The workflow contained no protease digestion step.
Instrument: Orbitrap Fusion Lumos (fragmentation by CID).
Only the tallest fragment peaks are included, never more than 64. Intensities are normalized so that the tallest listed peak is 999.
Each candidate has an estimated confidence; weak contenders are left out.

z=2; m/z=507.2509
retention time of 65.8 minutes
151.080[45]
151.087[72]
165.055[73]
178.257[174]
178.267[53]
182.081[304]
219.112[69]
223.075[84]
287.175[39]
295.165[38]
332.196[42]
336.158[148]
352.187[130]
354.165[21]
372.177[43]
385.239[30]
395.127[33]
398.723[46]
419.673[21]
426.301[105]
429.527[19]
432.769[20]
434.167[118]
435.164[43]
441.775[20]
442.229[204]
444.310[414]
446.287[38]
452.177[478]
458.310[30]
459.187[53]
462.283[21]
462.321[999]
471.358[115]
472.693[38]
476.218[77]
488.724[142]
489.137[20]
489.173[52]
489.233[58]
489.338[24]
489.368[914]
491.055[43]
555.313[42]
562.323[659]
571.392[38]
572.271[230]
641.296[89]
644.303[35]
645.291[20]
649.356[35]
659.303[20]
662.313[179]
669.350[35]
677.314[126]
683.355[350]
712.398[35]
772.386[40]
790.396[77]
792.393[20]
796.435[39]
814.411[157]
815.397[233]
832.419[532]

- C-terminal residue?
  Tyrosine [Y].

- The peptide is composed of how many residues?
  9 residues in total.

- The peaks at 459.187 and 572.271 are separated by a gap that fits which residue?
  The spacing comes out at 113.084. That corresponds to leucine or isoleucine (L/I), residue mass 113.084.

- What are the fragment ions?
  182.081 y1, 442.229 b5, 459.187 y3, 555.313 b6, 572.271 y4, 669.350 b7, 814.411 b8-H2O, 815.397 b8-NH3, 832.419 b8

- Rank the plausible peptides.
  - AEAGILNYY: 95%
Probable second peptide in the scan: EEIFGTIGM[Oxidation], 2+, precursor 506.74. Ions: 223.075 y2, 336.158 y3, 372.177 b3, 641.296 y6, 677.314 b6, 790.396 b7